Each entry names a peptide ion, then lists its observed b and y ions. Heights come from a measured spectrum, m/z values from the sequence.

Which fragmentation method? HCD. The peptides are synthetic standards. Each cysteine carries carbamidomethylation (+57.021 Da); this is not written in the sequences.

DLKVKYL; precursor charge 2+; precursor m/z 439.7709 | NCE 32
132.102|64 <y1>
229.118|19 <b2>
295.165|63 <y2>
325.715|42 <y5^2>
357.213|22 <b3>
374.224|21 <b6^2>
382.257|42 <y6^2>
423.260|55 <y3>
456.282|70 <b4>
522.329|56 <y4>
584.377|12 <b5>
650.424|100 <y5>
747.440|17 <b6>
763.508|7 <y6>

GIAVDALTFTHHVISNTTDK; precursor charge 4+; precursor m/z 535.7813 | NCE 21
171.113|17 <b2>
242.150|3 <b3>
500.920|1 <y13^3>
600.636|7 <y16^3>
626.818|1 <y11^2>
633.658|12 <y17^3>
657.337|100 <y18^3>
700.352|4 <y12^2>
750.876|9 <y13^2>
778.394|1 <y7>
807.418|4 <y14^2>
842.936|3 <y15^2>
900.450|14 <y16^2>

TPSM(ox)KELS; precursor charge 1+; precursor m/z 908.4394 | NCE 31
199.108|26 <b2>
433.175|32 <b4>
476.271|58 <y4>
561.270|61 <b5>
623.307|20 <y5>
690.313|76 <b6>
710.339|32 <y6>
803.397|100 <b7>
807.392|19 <y7>